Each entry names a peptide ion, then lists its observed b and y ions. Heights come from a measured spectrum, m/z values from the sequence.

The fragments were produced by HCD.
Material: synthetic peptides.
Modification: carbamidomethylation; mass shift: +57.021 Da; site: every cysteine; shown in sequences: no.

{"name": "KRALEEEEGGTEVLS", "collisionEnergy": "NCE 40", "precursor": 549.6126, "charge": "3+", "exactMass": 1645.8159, "mz_values": [106.050, 219.134, 285.203, 428.730, 469.325, 493.251, 521.762, 550.273, 598.367, 600.796, 665.318, 727.410, 856.452, 985.495, 1042.516, 1099.538, 1200.585, 1329.628], "intensity_values": [97, 65, 11, 19, 23, 21, 20, 38, 50, 68, 100, 52, 59, 51, 27, 36, 13, 37], "assignment": ["y(1)", "y(2)", "b(2)", "b(7)^2+", "b(4)", "b(8)^2+", "b(9)^2+", "b(10)^2+", "b(5)", "b(11)^2+", "b(12)^2+", "b(6)", "b(7)", "b(8)", "b(9)", "b(10)", "b(11)", "b(12)"]}

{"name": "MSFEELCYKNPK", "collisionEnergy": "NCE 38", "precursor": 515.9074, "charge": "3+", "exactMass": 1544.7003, "mz_values": [147.113, 219.080, 244.166, 325.187, 358.208, 366.148, 405.202, 461.744, 486.303, 495.191, 526.266, 590.787, 624.233, 649.367, 664.321, 707.837, 809.397, 922.482, 1051.524, 1180.567], "intensity_values": [27, 31, 100, 2, 72, 2, 24, 24, 38, 2, 15, 23, 1, 52, 14, 13, 82, 43, 33, 22], "assignment": ["y(1)", "b(2)", "y(2)", "y(5)^2+", "y(3)", "b(3)", "y(6)^2+", "y(7)^2+", "y(4)", "b(4)", "y(8)^2+", "y(9)^2+", "b(5)", "y(5)", "y(10)^2+", "y(11)^2+", "y(6)", "y(7)", "y(8)", "y(9)"]}

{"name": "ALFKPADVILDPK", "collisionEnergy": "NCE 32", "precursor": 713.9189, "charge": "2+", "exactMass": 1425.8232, "mz_values": [147.113, 185.128, 244.166, 332.197, 359.193, 421.742, 460.292, 472.277, 484.277, 548.324, 557.345, 585.361, 621.858, 628.382, 678.400, 684.429, 743.409, 799.456, 842.477, 870.493, 955.561, 967.546, 1068.645, 1095.641, 1183.672, 1242.709], "intensity_values": [9, 17, 100, 7, 5, 1, 2, 6, 2, 7, 2, 3, 3, 1, 2, 4, 5, 3, 7, 3, 5, 73, 2, 6, 26, 5], "assignment": ["y(1)", "b(2)", "y(2)", "b(3)", "y(3)", "b(8)^2+", "b(4)", "y(4)", "y(9)^2+", "y(10)^2+", "b(5)", "y(5)", "y(11)^2+", "b(6)", "y(12)^2+", "y(6)", "b(7)", "y(7)", "b(8)", "y(8)", "b(9)", "y(9)", "b(10)", "y(10)", "b(11)", "y(11)"]}

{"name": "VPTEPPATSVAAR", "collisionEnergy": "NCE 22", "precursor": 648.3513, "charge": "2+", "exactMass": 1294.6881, "mz_values": [175.119, 197.128, 298.176, 317.193, 386.719, 427.219, 435.246, 499.767, 503.294, 524.271, 550.291, 598.817, 604.341, 621.324, 675.378, 772.431, 869.484, 998.527, 1099.574, 1121.584], "intensity_values": [1, 12, 8, 1, 1, 73, 70, 2, 2, 5, 5, 84, 2, 1, 1, 12, 100, 8, 18, 1], "assignment": ["y(1)", "b(2)", "b(3)", "y(3)", "y(8)^2+", "b(4)", "y(9)^2+", "y(10)^2+", "y(5)", "b(5)", "y(11)^2+", "y(12)^2+", "y(6)", "b(6)", "y(7)", "y(8)", "y(9)", "y(10)", "y(11)", "b(12)"]}

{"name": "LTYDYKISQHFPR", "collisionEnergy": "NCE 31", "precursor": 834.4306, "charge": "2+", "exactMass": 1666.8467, "mz_values": [175.119, 215.139, 272.172, 378.202, 419.240, 493.229, 506.788, 556.299, 588.320, 645.833, 656.293, 684.358, 727.365, 771.390, 777.889, 784.388, 884.474, 897.472, 1012.569, 1175.632, 1249.621, 1290.659, 1396.690, 1453.722], "intensity_values": [13, 26, 45, 4, 26, 30, 16, 18, 52, 16, 11, 19, 45, 100, 30, 10, 94, 24, 54, 32, 8, 20, 10, 14], "assignment": ["y(1)", "b(2)", "y(2)", "b(3)", "y(3)", "b(4)", "y(8)^2+", "y(4)", "y(9)^2+", "y(10)^2+", "b(5)", "y(5)", "y(11)^2+", "y(6)", "y(12)^2+", "b(6)", "y(7)", "b(7)", "y(8)", "y(9)", "b(10)", "y(10)", "b(11)", "y(11)"]}

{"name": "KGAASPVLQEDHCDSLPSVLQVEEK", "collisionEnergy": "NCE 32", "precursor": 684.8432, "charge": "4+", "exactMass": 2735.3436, "mz_values": [110.071, 147.113, 186.124, 256.645, 257.161, 276.155, 306.179, 328.198, 362.721, 373.208, 405.198, 415.230, 466.258, 504.266, 512.283, 514.785, 532.575, 611.351, 617.315, 632.325, 697.330, 724.435, 745.409, 752.372, 754.844, 798.360, 844.477, 852.494, 854.902, 903.428, 931.509, 946.944, 981.536, 996.478, 1028.562, 1053.020, 1063.507, 1096.563, 1117.050, 1233.622], "intensity_values": [4, 9, 2, 4, 3, 17, 2, 8, 4, 6, 14, 19, 1, 30, 4, 86, 2, 28, 7, 36, 8, 10, 65, 1, 46, 100, 27, 4, 61, 2, 41, 10, 3, 6, 52, 1, 1, 6, 1, 4], "assignment": ["H immonium", "y(1)", "b(2)", "b(6)^2+", "b(3)", "y(2)", "b(7)^2+", "b(4)", "b(8)^2+", "y(6)^2+", "y(3)", "b(5)", "y(8)^2+", "y(4)", "b(6)", "y(9)^2+", "b(15)^3+", "b(7)", "b(12)^2+", "y(5)", "b(13)^2+", "b(8)", "y(6)", "y(13)^2+", "b(14)^2+", "b(15)^2+", "y(7)", "b(9)", "b(16)^2+", "b(17)^2+", "y(8)", "b(18)^2+", "b(10)", "b(19)^2+", "y(9)", "b(20)^2+", "y(18)^2+", "b(11)", "b(21)^2+", "b(12)"]}

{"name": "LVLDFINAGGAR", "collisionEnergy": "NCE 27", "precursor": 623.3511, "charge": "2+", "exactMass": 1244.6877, "mz_values": [175.119, 213.160, 246.156, 303.178, 326.244, 360.199, 403.219, 431.236, 441.271, 460.733, 517.275, 545.279, 566.809, 588.339, 658.363, 701.423, 805.432, 815.466, 886.503, 920.458, 1033.542, 1132.611], "intensity_values": [2, 63, 1, 3, 7, 11, 5, 9, 9, 1, 15, 41, 2, 9, 34, 2, 37, 1, 1, 59, 100, 4], "assignment": ["y(1)", "b(2)", "y(2)", "y(3)", "b(3)", "y(4)", "y(8)^2+", "y(5)", "b(4)", "y(9)^2+", "y(10)^2+", "y(6)", "y(11)^2+", "b(5)", "y(7)", "b(6)", "y(8)", "b(7)", "b(8)", "y(9)", "y(10)", "y(11)"]}